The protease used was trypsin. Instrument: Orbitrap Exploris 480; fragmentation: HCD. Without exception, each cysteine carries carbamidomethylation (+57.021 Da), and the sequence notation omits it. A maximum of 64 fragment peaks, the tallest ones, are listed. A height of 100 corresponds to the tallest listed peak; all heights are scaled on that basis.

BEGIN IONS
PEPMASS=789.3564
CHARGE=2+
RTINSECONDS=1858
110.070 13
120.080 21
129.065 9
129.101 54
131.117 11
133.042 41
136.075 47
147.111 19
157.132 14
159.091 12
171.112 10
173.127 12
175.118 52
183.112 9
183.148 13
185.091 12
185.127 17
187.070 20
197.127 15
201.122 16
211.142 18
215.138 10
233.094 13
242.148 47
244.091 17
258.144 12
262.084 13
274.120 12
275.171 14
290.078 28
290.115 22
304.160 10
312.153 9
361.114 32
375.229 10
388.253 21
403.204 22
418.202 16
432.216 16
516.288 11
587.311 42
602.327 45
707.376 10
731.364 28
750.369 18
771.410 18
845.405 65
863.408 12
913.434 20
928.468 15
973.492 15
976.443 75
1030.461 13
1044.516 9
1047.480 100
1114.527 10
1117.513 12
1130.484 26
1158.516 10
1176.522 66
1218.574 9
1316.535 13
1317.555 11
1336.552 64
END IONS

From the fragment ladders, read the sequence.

Precursor at m/z 789.3564 and 2+, hence neutral mass 1576.698 Da.

y ions, from the C-terminus, starting at water plus a proton (19.018):
y1 175.118: +156.100 = R
y2 304.160: +129.042 = E
y3 432.216: +128.056 = Q
y5 602.327: +170.111 = a gap, perhaps A + V, or G + L/I
y6 731.364: +129.037 = E
y7 845.405: +114.041 = N
y8 976.443: +131.038 = M
y9 1047.480: +71.037 = A
y10 1176.522: +129.042 = E
y11 1336.552: +160.030 = C(+57.02)
Remainder from the last y ion to MH+: 241.15 = a gap, perhaps L/I + Q

b series, reading in from the N-terminus, initial value a proton (1.007):
b(n) 129.065: +128.058 = a gap, perhaps Q, or A + G
b(n) 242.148: +113.083 = L/I

Sequence with mass gaps: [128.058]LCEAMNE[170.111]QER. Each L may be isoleucine.

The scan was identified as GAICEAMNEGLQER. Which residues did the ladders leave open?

128.058 Da is GA, whose residues add up to 128.059.
170.111 Da is GL, whose residues add up to 170.106.
Whole peptide: calculated 1576.697 Da, measured 1576.698.

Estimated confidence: secure
Matched peaks:
1047.480 → y9
976.443 → y8
1176.522 → y10
845.405 → y7
1336.552 → y11
175.118 → y1
242.148 → b3
602.327 → y5
133.042 → immonium C(cam)
361.114 → internal CEA
290.078 → internal CE
731.364 → y6
187.070 → internal EG
185.127 → internal AI
244.091 → internal NE
432.216 → y3
157.132 → internal AI-CO
262.084 → internal CE-CO
1030.461 → y9-NH3
274.120 → internal IC
1158.516 → y10-H2O
171.112 → internal GL
304.160 → y2
129.065 → b2